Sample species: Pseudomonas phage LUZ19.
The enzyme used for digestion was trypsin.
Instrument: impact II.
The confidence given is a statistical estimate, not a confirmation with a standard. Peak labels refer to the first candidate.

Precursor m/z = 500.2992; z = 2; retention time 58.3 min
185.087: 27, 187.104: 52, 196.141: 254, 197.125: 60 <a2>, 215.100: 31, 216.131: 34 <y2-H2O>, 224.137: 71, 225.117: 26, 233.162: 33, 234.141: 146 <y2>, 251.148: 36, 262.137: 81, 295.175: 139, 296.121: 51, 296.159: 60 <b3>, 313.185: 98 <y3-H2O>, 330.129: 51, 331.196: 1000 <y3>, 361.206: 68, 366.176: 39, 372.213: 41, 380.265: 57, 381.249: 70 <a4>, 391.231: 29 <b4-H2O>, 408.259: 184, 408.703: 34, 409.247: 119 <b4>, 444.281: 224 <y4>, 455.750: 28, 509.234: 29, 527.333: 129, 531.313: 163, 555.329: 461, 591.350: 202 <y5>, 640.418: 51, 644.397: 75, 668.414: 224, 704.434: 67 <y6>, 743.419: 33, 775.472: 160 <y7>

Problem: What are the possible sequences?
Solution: [-17.0265]-QIALFLPSK 99%